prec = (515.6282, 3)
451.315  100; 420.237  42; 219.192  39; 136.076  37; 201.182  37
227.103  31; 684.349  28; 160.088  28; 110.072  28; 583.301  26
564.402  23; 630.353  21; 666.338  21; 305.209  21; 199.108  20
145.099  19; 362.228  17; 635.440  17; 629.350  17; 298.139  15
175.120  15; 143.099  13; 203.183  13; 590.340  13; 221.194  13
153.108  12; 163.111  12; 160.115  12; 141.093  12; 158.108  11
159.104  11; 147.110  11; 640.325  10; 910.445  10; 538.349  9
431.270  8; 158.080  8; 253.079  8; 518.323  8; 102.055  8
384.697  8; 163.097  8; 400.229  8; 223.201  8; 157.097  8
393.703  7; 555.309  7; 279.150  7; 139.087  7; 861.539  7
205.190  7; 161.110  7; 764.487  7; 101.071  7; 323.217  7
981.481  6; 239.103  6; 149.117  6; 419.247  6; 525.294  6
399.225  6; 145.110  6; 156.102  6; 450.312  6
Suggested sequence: (+304.21)-DYTPEALK(+304.21) (99%)
Modifications: an iTRAQ 8-plex tag on the N-terminus and an iTRAQ 8-plex tag on K8; Molecular formula: C56[13C]14H113N15[15N]2O21; Matched intensity: 38%; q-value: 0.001; Measured neutral mass: 1543.863 Da; Order taken from the database: none
Fragment matches: 102.055 -> E immonium, 136.076 -> Y immonium, 298.139 -> internal PEA, 420.237 -> b1, 431.270 -> y5^2, 451.315 -> y1, 555.309 -> a2, 564.402 -> y2, 583.301 -> b2, 635.440 -> y3, 666.338 -> b3-18, 684.349 -> b3, 764.487 -> y4, 861.539 -> y5, 910.445 -> b5, 981.481 -> b6

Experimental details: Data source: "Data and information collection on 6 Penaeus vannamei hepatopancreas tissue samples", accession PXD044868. The analysed material came from Penaeus vannamei. Proteins were cut into peptides with trypsin. Tandem mass spectra were obtained on Q Exactive HF.